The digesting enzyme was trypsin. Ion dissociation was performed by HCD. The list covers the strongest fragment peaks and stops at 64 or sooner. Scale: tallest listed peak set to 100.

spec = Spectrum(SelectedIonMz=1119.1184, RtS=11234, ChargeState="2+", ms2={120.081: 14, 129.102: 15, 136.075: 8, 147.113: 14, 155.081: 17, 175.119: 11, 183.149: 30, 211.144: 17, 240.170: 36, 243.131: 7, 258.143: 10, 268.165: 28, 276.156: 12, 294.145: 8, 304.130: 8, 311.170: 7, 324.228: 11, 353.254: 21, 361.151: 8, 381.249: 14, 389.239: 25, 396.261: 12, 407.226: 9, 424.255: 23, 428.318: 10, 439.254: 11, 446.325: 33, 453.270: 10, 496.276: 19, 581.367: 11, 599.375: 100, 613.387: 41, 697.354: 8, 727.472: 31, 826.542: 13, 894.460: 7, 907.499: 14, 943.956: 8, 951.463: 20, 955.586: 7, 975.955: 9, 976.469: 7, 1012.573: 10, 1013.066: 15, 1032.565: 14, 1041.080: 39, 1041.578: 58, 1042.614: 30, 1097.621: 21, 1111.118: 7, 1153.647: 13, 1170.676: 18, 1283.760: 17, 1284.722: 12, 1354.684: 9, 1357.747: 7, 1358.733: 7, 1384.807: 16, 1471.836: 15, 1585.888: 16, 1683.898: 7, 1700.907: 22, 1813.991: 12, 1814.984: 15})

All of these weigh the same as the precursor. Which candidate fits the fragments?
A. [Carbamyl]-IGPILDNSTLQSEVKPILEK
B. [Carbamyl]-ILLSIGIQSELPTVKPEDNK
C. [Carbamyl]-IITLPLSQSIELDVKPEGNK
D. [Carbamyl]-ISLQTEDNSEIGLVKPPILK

Answer A: [Carbamyl]-IGPILDNSTLQSEVKPILEK.

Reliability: 0.99
Interpreted peaks: 129.102 is a1, 147.113 is y1, 155.081 is internal GP, 183.149 is internal PI-28, 211.144 is internal PI, 258.143 is y2-18, 268.165 is internal GPI, 276.156 is y2, 311.170 is b3, 324.228 is internal PIL, 381.249 is internal GPIL, 389.239 is y3, 396.261 is a4, 424.255 is b4, 439.254 is internal PILD, 453.270 is internal PILE, 581.367 is y5-18, 599.375 is y5, 727.472 is y6, 826.542 is y7, 907.499 is y16(2+), 955.586 is y8, 1012.573 is y18(2+), 1013.066 is y18(2+)+i, 1032.565 is y19-17(2+), 1041.080 is y19(2+), 1041.578 is y19(2+)+i, 1042.614 is y9, 1153.647 is y10-17, 1170.676 is y10, 1283.760 is y11, 1384.807 is y12, 1471.836 is y13, 1585.888 is y14, 1683.898 is y15-17, 1700.907 is y15, 1813.991 is y16, 1814.984 is y16+i